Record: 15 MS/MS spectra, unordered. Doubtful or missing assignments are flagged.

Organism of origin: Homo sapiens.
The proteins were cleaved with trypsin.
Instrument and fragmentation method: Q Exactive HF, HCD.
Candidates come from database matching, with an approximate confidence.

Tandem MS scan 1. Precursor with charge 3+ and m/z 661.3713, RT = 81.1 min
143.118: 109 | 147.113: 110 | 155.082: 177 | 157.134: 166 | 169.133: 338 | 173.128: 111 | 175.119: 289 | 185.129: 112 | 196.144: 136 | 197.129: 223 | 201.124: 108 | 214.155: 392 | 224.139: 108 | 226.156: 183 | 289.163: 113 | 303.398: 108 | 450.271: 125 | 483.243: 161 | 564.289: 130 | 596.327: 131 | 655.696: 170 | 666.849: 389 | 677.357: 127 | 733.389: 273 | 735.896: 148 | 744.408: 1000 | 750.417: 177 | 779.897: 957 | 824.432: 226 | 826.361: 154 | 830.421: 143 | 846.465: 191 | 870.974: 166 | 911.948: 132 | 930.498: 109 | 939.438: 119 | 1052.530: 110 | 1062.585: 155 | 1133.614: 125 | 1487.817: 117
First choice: QIGPVPGSLSSLLHLH(+57.02)NR
Reliability: 0.90
Close rivals: none in contention
Modifications: carbamidomethylation on H16
Theoretical neutral mass: 1981.0857 Da
Precursor error: +3.2 ppm
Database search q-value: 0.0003
Precursor neutral mass: 1981.092 Da
Order not fixed by the main ion series: Q1-I2, G3-V5, P6-L9, S10-L12
Explained peaks: 175.119 (y1), 289.163 (y2), 483.243 (y3), 596.327 (y4), 733.389 (y5), 846.465 (y6), 1133.614 (y9), 1487.817 (y13), 744.408 (y13²⁺), 870.974 (y16²⁺), 735.896 (y13-NH3²⁺), 224.139 (b2-H2O), 214.155 (a2), 655.696 (prec-NH3³⁺), 155.082 (internal GP), 169.133 (internal PV-CO), 173.128 (internal SL-CO), 197.129 (internal PV), 201.124 (internal SL)

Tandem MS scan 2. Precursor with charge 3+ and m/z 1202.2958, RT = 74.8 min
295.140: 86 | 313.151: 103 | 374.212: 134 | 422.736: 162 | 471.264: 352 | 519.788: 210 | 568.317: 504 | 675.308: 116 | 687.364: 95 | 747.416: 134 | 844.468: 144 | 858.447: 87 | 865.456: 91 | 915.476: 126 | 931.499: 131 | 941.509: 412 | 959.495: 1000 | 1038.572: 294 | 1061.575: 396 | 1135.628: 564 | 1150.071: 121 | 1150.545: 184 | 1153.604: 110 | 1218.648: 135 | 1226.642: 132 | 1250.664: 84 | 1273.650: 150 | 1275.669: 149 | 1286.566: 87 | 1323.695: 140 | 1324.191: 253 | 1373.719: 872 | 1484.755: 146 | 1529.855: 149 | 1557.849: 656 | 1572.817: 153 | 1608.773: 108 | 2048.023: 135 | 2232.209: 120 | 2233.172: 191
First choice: RYEPIQATPPPPPLPSQYAQPSQPVTSASLHIH
Reliability: 0.90
Close rivals: none in contention
Modifications: none
Theoretical neutral mass: 3603.8474 Da
Precursor error: +5.0 ppm
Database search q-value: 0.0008
Precursor neutral mass: 3603.866 Da
Order not fixed by the main ion series: R1-A7, P12-L14, P15-Y18, A19-Q20, P21-Q23, P24-V25, T26-H33
Explained peaks: 865.456 (y8), 1061.575 (y10), 1373.719 (y13), 687.364 (y13²⁺), 1572.817 (y15), 2048.023 (y19), 1226.642 (y23²⁺), 1323.695 (y25²⁺), 858.447 (b7), 959.495 (b8), 1153.604 (b10), 1250.664 (b11), 1557.849 (b14), 1484.755 (y14-NH3), 931.499 (a8), 1529.855 (a14), 295.140 (internal PSQ-H2O), 313.151 (internal PSQ), 675.308 (internal PSQYAQ), 1324.191 (y25²⁺ 13C)

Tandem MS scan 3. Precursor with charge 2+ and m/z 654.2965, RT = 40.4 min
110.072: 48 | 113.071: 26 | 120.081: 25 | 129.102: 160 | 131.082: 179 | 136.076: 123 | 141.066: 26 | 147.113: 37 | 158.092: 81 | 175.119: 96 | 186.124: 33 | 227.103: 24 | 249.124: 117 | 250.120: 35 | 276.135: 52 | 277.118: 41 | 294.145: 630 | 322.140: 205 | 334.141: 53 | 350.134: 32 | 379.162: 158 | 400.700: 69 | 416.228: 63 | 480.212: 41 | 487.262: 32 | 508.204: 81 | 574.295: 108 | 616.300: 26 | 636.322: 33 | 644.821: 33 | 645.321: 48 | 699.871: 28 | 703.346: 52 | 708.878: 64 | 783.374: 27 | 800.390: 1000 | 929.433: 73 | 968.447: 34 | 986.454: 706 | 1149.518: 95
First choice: (+57.02)-TYGEPESAGPSR
Reliability: 0.75
Close rivals: none in contention
Precursor neutral mass: 1306.578 Da
Explained peaks: 175.119 (y1), 416.228 (y4), 487.262 (y5), 574.295 (y6), 800.390 (y8), 400.700 (y8²⁺), 929.433 (y9), 986.454 (y10), 1149.518 (y11), 322.140 (b2), 379.162 (b3), 508.204 (b4), 158.092 (y1-NH3), 968.447 (y10-H2O), 131.082 (a1), 294.145 (a2), 480.212 (a4), 227.103 (internal EP), 350.134 (internal YGE), 136.076 (imm Y)

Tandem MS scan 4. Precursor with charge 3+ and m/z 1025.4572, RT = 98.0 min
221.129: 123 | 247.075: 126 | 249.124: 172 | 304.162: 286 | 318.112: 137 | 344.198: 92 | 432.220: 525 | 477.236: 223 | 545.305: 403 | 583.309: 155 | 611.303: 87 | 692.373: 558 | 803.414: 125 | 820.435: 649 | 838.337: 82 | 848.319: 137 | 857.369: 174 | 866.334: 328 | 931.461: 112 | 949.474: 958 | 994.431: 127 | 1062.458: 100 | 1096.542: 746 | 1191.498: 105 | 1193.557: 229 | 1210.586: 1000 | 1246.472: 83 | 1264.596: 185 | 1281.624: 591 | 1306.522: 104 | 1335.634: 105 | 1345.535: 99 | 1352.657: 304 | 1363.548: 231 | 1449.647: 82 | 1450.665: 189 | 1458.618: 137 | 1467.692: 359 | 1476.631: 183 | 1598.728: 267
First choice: FTLDC(+47.98)THPVEDGIMDAANFEQFLQER
Reliability: 0.85
Close rivals: none in contention
Modifications: trioxidation on C5
Theoretical neutral mass: 3073.3434 Da
Precursor error: +2.1 ppm
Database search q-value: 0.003
Precursor neutral mass: 3073.350 Da
Order not fixed by the main ion series: F1-T2, L3-D4, C5-H7, P8-V9, E25-R26
Explained peaks: 304.162 (y2), 432.220 (y3), 545.305 (y4), 692.373 (y5), 820.435 (y6), 949.474 (y7), 1096.542 (y8), 1210.586 (y9), 1281.624 (y10), 1352.657 (y11), 1467.692 (y12), 1598.728 (y13), 249.124 (b2), 477.236 (b4), 866.334 (b7), 1062.458 (b9), 1191.498 (b10), 1306.522 (b11), 1363.548 (b12), 1476.631 (b13), 931.461 (y7-H2O), 1193.557 (y9-NH3), 1264.596 (y10-NH3), 1335.634 (y11-NH3), 1450.665 (y12-NH3), 344.198 (b3-H2O), 848.319 (b7-H2O), 1345.535 (b12-H2O), 1458.618 (b13-H2O), 221.129 (a2), 838.337 (a7), 247.075 (internal MD), 318.112 (internal MDA), 611.303 (internal PVEDGI)

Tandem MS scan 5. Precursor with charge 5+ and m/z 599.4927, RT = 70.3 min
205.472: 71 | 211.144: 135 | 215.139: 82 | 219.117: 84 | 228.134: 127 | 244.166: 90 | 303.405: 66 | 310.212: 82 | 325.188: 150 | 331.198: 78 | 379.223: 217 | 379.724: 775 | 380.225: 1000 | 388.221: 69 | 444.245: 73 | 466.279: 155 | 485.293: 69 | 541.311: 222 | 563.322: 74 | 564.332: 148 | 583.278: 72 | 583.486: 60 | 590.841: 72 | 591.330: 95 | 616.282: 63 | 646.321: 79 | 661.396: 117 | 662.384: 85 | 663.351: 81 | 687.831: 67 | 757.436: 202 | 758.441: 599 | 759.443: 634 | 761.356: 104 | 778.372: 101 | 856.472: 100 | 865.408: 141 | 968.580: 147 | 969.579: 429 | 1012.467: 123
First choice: M(+15.99)VHFLTHYADKIESVH(+57.02)FSDQFSGPK
Reliability: 0.25
Close rivals: M(+15.99)VHFLTHYADKIE(+57.02)SVHFSDQFSGPK (prob. 0.10)
Precursor neutral mass: 2992.427 Da
Explained peaks under the best match: 244.166 (y2), 388.221 (y4), 663.351 (y6), 778.372 (y7), 865.408 (y8), 1012.467 (y9), 761.356 (y13²⁺), 616.282 (b10²⁺), 646.321 (y6-NH3), 687.831 (y12-H2O²⁺), 219.117 (a2)

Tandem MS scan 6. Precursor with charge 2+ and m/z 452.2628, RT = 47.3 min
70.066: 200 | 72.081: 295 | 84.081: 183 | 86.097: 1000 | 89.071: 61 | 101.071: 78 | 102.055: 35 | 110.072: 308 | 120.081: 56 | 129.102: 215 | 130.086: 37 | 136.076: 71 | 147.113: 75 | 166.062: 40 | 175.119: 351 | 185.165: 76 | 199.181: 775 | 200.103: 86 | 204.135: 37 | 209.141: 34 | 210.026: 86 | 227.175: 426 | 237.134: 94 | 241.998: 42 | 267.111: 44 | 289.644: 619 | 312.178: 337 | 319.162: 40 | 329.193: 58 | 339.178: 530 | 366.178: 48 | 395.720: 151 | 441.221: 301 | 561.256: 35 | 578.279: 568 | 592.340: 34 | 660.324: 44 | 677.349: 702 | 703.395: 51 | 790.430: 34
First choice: LIVHEHR
Reliability: 0.99
Close rivals: none in contention
Modifications: none
Theoretical neutral mass: 902.5086 Da
Precursor error: +2.7 ppm
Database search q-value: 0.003
Precursor neutral mass: 902.511 Da
Order not fixed by the main ion series: none
Explained peaks: 175.119 (y1), 312.178 (y2), 441.221 (y3), 578.279 (y4), 289.644 (y4²⁺), 677.349 (y5), 339.178 (y5²⁺), 790.430 (y6), 395.720 (y6²⁺), 227.175 (b2), 592.340 (b5), 561.256 (y4-NH3), 660.324 (y5-NH3), 199.181 (a2), 209.141 (internal VH-CO), 237.134 (internal VH), 267.111 (internal HE), 366.178 (internal VHE), 72.081 (imm V), 86.097 (imm L/I), 102.055 (imm E), 110.072 (imm H)

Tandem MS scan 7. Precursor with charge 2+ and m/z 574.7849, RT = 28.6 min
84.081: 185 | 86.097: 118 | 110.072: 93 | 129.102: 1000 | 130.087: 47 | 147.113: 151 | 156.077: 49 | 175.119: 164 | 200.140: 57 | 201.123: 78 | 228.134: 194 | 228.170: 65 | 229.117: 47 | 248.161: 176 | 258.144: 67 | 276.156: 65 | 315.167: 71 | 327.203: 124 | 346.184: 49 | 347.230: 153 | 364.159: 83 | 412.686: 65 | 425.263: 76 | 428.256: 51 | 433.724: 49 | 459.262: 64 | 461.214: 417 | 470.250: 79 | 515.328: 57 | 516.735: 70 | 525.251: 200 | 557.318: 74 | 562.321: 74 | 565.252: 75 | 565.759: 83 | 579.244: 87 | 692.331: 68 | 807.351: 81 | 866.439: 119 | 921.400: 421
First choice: VKNDIC(+71.04)EEK
Reliability: 0.75
Close rivals: none in contention
Precursor neutral mass: 1147.555 Da
Explained peaks: 147.113 (y1), 276.156 (y2), 579.244 (y4), 692.331 (y5), 807.351 (y6), 921.400 (y7), 525.251 (y8²⁺), 228.170 (b2), 129.102 (y1-H2O), 130.087 (y1-NH3), 258.144 (y2-H2O), 516.735 (y8-NH3²⁺), 84.081 (imm K-NH3), 86.097 (imm L/I)

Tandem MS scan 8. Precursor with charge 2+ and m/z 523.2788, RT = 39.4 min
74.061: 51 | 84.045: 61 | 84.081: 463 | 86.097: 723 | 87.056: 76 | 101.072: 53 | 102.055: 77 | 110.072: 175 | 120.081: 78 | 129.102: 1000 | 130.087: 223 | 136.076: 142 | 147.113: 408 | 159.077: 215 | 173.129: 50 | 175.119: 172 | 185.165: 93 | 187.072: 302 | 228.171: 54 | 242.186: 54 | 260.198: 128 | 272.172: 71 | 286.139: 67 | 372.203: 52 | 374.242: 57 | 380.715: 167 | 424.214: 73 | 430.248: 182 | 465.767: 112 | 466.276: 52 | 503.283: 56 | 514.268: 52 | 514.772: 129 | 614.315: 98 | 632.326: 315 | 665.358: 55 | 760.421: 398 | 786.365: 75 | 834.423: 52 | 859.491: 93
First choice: DAVKEENLK
Reliability: 0.99
Close rivals: none in contention
Modifications: none
Theoretical neutral mass: 1044.5451 Da
Precursor error: -2.0 ppm
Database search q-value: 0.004
Precursor neutral mass: 1044.543 Da
Order not fixed by the main ion series: none
Explained peaks: 147.113 (y1), 260.198 (y2), 374.242 (y3), 503.283 (y4), 632.326 (y5), 760.421 (y6), 380.715 (y6²⁺), 859.491 (y7), 430.248 (y7²⁺), 465.767 (y8²⁺), 187.072 (b2), 286.139 (b3), 786.365 (b7), 129.102 (y1-H2O), 130.087 (y1-NH3), 242.186 (y2-H2O), 614.315 (y5-H2O), 372.203 (y6-NH3²⁺), 159.077 (a2), 514.772 (prec-NH3²⁺), 228.171 (internal VK), 84.045 (imm E-H2O), 84.081 (imm K-NH3), 86.097 (imm L/I), 87.056 (imm N), 102.055 (imm E)

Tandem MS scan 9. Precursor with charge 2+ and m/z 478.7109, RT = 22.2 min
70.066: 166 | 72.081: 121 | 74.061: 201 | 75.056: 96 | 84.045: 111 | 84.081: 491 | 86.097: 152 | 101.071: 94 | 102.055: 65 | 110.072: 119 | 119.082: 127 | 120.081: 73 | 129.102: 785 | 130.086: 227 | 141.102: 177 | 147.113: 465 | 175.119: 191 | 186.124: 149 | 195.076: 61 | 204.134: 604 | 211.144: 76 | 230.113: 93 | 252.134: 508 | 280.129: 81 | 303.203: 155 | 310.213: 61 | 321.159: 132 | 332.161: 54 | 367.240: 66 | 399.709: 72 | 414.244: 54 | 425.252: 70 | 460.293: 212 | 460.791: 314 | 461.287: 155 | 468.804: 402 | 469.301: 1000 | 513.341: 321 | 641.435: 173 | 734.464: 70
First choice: TQQYDC(+71.04)K
Reliability: 0.40
Close rivals: none in contention
Precursor neutral mass: 955.407 Da
Explained peaks: 147.113 (y1), 321.159 (y2), 230.113 (b2), 129.102 (y1-H2O), 130.086 (y1-NH3), 74.061 (a1), 84.045 (imm Q-NH3), 84.081 (imm K-NH3), 101.071 (imm Q)

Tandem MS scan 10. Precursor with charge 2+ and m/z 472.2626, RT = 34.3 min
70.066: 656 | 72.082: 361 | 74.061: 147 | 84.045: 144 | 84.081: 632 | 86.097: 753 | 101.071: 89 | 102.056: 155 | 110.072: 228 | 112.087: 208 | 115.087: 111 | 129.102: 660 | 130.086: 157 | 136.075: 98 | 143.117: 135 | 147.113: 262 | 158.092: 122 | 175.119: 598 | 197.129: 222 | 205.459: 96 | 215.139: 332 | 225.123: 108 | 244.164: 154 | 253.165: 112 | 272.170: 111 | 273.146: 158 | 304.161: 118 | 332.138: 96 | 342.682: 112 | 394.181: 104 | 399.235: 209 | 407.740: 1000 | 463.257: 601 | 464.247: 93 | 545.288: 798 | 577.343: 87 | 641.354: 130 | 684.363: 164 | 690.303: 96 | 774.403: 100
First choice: EIRPVC(+71.04)R
Reliability: 0.45
Close rivals: none in contention
Precursor neutral mass: 942.511 Da
Explained peaks: 175.119 (y1), 545.288 (y4), 273.146 (y4²⁺), 407.740 (y6²⁺), 399.235 (b3), 158.092 (y1-NH3), 332.138 (y2-NH3), 684.363 (y5-NH3), 342.682 (y5-NH3²⁺), 225.123 (b2-H2O), 577.343 (b5-H2O), 102.056 (a1), 215.139 (a2), 463.257 (prec-H2O²⁺), 197.129 (internal PV), 70.066 (imm P), 72.082 (imm V), 84.045 (imm E-H2O), 86.097 (imm L/I), 112.087 (imm R-NH3)

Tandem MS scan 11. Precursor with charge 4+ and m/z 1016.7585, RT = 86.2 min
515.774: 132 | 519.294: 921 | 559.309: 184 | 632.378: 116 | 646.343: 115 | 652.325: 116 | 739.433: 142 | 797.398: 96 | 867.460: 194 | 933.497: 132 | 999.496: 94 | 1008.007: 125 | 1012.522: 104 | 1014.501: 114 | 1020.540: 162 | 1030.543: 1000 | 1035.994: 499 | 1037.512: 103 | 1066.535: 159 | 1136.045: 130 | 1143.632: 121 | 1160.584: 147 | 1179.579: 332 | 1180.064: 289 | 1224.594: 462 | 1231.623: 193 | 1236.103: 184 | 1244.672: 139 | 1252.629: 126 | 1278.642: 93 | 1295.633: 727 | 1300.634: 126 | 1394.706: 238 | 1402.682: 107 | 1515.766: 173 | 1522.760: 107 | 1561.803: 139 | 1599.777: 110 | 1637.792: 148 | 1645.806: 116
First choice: SKPSEPIQPVNTWEISSLPSSTVTSETLPSSLSPSVEK with a potassium ion in place of a proton (+37.956 Da); the site is not settled
Reliability: 0.40
Close rivals: none in contention
Precursor neutral mass: 4063.005 Da
Explained peaks: 559.309 (y5), 646.343 (y6), 933.497 (y9), 1030.543 (y10), 515.774 (y10²⁺), 1143.632 (y11), 1244.672 (y12), 1599.777 (y15), 1035.994 (y20²⁺), 1136.045 (y22²⁺), 1179.579 (y23²⁺), 1236.103 (y24²⁺), 1300.634 (y25²⁺), 867.460 (b8), 797.398 (b14²⁺), 1012.522 (y10-H2O), 1160.584 (b11-NH3), 1037.512 (b19-NH3²⁺), 1224.594 (b23-NH3²⁺)

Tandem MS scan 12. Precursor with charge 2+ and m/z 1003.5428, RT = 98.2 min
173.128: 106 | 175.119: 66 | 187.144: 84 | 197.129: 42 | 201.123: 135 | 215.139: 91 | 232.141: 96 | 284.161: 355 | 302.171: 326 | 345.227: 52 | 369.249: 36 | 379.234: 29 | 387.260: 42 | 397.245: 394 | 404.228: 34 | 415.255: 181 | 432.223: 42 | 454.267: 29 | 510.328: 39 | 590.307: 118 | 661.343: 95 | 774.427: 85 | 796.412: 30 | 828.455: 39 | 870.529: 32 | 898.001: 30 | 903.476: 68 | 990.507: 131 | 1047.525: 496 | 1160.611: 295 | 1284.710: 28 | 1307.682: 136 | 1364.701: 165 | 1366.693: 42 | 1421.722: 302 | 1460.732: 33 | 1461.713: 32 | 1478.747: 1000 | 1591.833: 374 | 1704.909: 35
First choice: SITIIGGGFLGSELAC(+71.04)ALGR
Reliability: 0.75
Close rivals: none in contention
Precursor neutral mass: 2005.071 Da
Explained peaks: 175.119 (y1), 232.141 (y2), 345.227 (y3), 590.307 (y5), 661.343 (y6), 774.427 (y7), 903.476 (y8), 990.507 (y9), 1047.525 (y10), 1160.611 (y11), 1307.682 (y12), 1364.701 (y13), 1421.722 (y14), 1478.747 (y15), 1591.833 (y16), 796.412 (y16²⁺), 1704.909 (y17), 201.123 (b2), 302.171 (b3), 415.255 (b4), 1460.732 (y15-H2O), 1461.713 (y15-NH3), 284.161 (b3-H2O), 397.245 (b4-H2O), 510.328 (b5-H2O), 828.455 (b9-H2O), 173.128 (a2), 387.260 (a4), 187.144 (internal IT-CO), 197.129 (internal IT-H2O), 215.139 (internal IT)

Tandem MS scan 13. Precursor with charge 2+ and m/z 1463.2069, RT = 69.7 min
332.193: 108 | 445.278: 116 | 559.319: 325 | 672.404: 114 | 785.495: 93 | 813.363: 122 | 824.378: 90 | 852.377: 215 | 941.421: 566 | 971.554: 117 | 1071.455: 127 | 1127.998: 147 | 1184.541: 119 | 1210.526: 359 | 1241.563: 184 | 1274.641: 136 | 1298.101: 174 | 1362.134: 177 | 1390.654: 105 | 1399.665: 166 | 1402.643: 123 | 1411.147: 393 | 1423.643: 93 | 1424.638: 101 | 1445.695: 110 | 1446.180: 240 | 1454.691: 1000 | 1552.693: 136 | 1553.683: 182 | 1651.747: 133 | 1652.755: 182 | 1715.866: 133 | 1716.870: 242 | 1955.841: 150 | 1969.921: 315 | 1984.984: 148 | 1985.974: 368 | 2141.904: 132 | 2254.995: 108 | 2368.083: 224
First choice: EREHNFQPGDNVEVC(+71.04)EGELINLQGK
Reliability: 0.75
Close rivals: none in contention
Precursor neutral mass: 2924.399 Da
Explained peaks: 332.193 (y3), 445.278 (y4), 559.319 (y5), 672.404 (y6), 785.495 (y7), 971.554 (y9), 1274.641 (y11), 1715.866 (y15), 1984.984 (y18), 813.363 (b6), 941.421 (b7), 1210.526 (b10), 1423.643 (b12), 1552.693 (b13), 1651.747 (b14), 1454.691 (prec-NH3²⁺), 1424.638 (b12 13C), 1553.683 (b13 13C), 1652.755 (b14 13C), 1716.870 (y15 13C)

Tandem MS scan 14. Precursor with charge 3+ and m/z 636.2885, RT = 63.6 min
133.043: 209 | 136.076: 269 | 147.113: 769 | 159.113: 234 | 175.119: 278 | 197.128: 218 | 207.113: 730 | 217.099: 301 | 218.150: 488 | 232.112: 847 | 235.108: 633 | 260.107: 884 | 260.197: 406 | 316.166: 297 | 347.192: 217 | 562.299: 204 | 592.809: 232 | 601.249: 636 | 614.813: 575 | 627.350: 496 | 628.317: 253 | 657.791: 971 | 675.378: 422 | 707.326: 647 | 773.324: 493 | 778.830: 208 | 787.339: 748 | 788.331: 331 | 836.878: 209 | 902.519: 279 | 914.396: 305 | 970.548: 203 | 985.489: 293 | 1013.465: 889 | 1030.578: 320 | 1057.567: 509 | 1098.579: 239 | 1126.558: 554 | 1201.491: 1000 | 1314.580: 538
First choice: FSVC(+57.02)VLGDQQHC(+71.04)DEAK
Reliability: 0.70
Close rivals: none in contention
Precursor neutral mass: 1905.844 Da
Explained peaks: 147.113 (y1), 218.150 (y2), 347.192 (y3), 773.324 (y6), 1201.491 (y10), 601.249 (y10²⁺), 1314.580 (y11), 657.791 (y11²⁺), 707.326 (y12²⁺), 787.339 (y13²⁺), 836.878 (y14²⁺), 235.108 (b2), 778.830 (y13-NH3²⁺), 217.099 (b2-H2O), 316.166 (b3-H2O), 207.113 (a2), 232.112 (internal VC(+57.02)-CO), 260.107 (internal VC(+57.02)), 133.043 (imm C(cam))

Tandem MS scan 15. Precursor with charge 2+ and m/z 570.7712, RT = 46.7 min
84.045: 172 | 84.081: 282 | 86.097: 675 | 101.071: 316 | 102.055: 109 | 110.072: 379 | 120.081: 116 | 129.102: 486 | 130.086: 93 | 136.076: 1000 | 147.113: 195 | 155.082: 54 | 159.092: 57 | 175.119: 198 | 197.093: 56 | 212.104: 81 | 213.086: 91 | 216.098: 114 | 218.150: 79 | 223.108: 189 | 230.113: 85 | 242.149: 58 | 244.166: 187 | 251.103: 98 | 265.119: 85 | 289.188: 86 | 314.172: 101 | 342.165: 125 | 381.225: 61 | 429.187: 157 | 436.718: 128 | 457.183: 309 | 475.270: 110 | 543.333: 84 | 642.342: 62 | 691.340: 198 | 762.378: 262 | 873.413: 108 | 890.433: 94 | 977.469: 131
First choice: YSQASEWAAK
Reliability: 0.99
Close rivals: none in contention
Modifications: none
Theoretical neutral mass: 1139.5247 Da
Precursor error: +2.7 ppm
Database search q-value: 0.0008
Precursor neutral mass: 1139.528 Da
Order not fixed by the main ion series: S5-E6
Explained peaks: 147.113 (y1), 218.150 (y2), 289.188 (y3), 475.270 (y4), 691.340 (y6), 762.378 (y7), 890.433 (y8), 977.469 (y9), 251.103 (b2), 129.102 (y1-H2O), 130.086 (y1-NH3), 873.413 (y8-NH3), 436.718 (y8-H2O²⁺), 223.108 (a2), 84.045 (imm E-H2O), 84.081 (imm K-NH3), 101.071 (imm Q), 102.055 (imm E), 136.076 (imm Y), 159.092 (imm W)